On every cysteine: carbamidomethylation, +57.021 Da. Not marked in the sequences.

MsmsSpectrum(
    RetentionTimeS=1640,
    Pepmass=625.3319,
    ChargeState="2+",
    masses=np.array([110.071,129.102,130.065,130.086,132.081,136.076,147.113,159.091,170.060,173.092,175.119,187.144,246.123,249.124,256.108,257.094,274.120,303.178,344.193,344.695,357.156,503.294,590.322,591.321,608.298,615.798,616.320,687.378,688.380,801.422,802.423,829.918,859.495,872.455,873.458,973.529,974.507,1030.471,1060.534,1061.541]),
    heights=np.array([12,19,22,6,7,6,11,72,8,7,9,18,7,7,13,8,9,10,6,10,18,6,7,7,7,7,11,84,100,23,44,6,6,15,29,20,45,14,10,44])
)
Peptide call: EFNSLIRNEK
How sure: 90%
Other candidates: none close
Chemical formula: C54H88N16O18; Calculated mass: 1248.6463 Da; Mass error: +2.4 ppm; Matched intensity: 16%; Protein match: Plasma membrane calcium-transporting ATPase 4 (Atp2b4, Q6Q477); Observed mass: 1248.649 Da; Residues the ladder does not order: E1-F2, S4-N8
Labelled peaks: 129.102 = y1-H2O | 130.086 = y1-NH3 | 147.113 = y1 | 249.124 = a2 | 616.320 = parent-H2O²⁺ | 859.495 = y7 | 973.529 = y8 | 974.507 = b8
Another precursor seems to contribute: WSTANPSTVAGR/2 at m/z 623.81, with 175.119 = y1 | 274.120 = b2 | 303.178 = y3 | 503.294 = y5 | 590.322 = y6 | 687.378 = y7 | 801.422 = y8 | 872.455 = y9 | 1060.534 = y11

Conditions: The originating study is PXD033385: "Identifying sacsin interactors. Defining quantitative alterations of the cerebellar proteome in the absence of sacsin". The study's record names Homo sapiens and Mus musculus. Sample conditions: strain: C57BL/6; material: cerebellum; genotype: wild type; extract: whole tissue lysate (8 M urea); method: Orbitrap Exploris 480. Proteolysis: trypsin. For these spectra the fragmentation method was HCD.